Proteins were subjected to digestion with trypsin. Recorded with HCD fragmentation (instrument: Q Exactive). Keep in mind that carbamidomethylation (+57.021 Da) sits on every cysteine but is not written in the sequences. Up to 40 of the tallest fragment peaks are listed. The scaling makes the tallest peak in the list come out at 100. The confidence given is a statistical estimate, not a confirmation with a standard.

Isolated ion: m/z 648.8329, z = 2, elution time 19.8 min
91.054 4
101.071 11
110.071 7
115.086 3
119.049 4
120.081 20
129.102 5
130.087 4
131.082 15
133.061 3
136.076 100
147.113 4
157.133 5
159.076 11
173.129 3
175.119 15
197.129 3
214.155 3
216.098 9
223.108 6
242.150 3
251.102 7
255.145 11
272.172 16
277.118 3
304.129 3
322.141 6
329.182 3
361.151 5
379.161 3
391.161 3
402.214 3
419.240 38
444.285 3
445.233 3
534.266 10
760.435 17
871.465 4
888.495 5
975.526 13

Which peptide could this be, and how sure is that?
SAYSQILDFPR, 0.99

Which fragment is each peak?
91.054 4 ?
101.071 11 Q immonium
110.071 7 ?
115.086 3 ?
119.049 4 ?
120.081 20 F immonium
129.102 5 ?
130.087 4 ?
131.082 15 a2+
133.061 3 ?
136.076 100 Y immonium
147.113 4 ?
157.133 5 ?
159.076 11 b2+
173.129 3 ?
175.119 15 y1+
197.129 3 ?
214.155 3 int(QI-CO)
216.098 9 int(SQ)
223.108 6 int(YS-CO)
242.150 3 int(QI)
251.102 7 int(YS)
255.145 11 y2-NH3+
272.172 16 y2+
277.118 3 ?
304.129 3 b3-H2O+
322.141 6 b3+
329.182 3 int(SQI)
361.151 5 int(YSQ-H2O)
379.161 3 int(YSQ)
391.161 3 b4-H2O+
402.214 3 y3-NH3+
419.240 38 y3+
444.285 3 ?
445.233 3 ?
534.266 10 y4+
760.435 17 y6+
871.465 4 y7-NH3+
888.495 5 y7+
975.526 13 y8+

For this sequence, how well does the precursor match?
Using the theoretical m/z of 648.8328, one obtains an error of +0.2 ppm.

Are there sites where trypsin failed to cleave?
None.